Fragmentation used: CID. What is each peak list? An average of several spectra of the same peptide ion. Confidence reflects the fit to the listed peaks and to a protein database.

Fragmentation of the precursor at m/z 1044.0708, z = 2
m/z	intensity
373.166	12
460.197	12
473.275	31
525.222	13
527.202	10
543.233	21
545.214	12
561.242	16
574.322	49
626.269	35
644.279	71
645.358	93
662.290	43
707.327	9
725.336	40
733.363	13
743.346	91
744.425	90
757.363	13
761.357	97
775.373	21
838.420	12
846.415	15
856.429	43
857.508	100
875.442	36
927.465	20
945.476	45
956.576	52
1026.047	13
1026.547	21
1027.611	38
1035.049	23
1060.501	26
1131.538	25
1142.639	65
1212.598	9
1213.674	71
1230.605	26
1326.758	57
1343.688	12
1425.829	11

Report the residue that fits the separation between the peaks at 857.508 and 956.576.
The two peaks differ by 99.068; this matches valine (V), residue mass 99.068.

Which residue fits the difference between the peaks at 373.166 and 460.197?
Here the gap is 87.031, a match for serine (S) with its residue mass of 87.032.

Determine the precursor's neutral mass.
Evaluating 2 × (m/z − 1.00728) gives 2086.127 Da.

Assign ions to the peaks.
m/z 473.275: y5
m/z 574.322: y6
m/z 645.358: y7
m/z 744.425: y8
m/z 857.508: y9
m/z 956.576: y10
m/z 1027.611: y11
m/z 1142.639: y12
m/z 1213.674: y13
m/z 1326.758: y14
m/z 1425.829: y15
m/z 373.166: b4
m/z 460.197: b5
m/z 561.242: b6
m/z 662.290: b7
m/z 761.357: b8
m/z 945.476: b10
m/z 1060.501: b11
m/z 1131.538: b12
m/z 1230.605: b13
m/z 1343.688: b14
m/z 543.233: b6-H2O
m/z 644.279: b7-H2O
m/z 743.346: b8-H2O
m/z 856.429: b9-H2O
m/z 927.465: b10-H2O
m/z 1212.598: b13-H2O
m/z 733.363: a8
m/z 1035.049: precursor-H2O++

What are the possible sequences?
* VSADSTTVLADAVIVATGAVAR, probability 99%

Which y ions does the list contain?
y5, y6, y7, y8, y9, y10, y11, y12, y13, y14 and y15.

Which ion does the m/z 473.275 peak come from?
The peak at m/z 473.275 comes from y5, that is, the last 5 residues (GAVAR), charge 1+.

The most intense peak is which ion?
The peak at m/z 857.508 is assigned to y9, which represents the last 9 residues (IVATGAVAR), charge 1+.